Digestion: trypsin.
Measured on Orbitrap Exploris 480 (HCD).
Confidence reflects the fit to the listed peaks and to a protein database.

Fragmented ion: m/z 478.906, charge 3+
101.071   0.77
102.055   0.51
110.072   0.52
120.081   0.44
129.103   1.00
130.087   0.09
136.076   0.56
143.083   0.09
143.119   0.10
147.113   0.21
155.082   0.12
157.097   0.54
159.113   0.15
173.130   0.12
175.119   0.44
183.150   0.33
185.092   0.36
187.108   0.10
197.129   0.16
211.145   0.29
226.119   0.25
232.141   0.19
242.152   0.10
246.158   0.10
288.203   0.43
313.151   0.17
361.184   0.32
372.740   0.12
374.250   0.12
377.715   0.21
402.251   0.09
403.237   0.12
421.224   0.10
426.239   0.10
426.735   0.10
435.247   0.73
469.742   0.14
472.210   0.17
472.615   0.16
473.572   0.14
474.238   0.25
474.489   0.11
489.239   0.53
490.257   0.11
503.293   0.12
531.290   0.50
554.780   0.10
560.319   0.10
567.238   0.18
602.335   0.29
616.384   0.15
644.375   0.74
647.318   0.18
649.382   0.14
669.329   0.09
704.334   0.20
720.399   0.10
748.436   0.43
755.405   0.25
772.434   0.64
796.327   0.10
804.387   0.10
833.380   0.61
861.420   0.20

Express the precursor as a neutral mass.
1433.696 Da, found by subtracting 1.00728 from the m/z and multiplying the difference by 3.

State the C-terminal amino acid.
Arginine, symbol R.

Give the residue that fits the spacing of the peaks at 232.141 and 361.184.
A gap of 129.043 fits glutamate (E), residue mass 129.043.

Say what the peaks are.
175.119 is y1, 232.141 is y2, 361.184 is y3, 489.239 is y4, 602.335 is y5, 647.318 is b5, 704.334 is b6, 833.380 is b7, 472.210 is y4-17, 102.055 is a1, 101.071 is imm Q, 120.081 is imm F

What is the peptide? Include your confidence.
ERVFDGELQEGR, 99%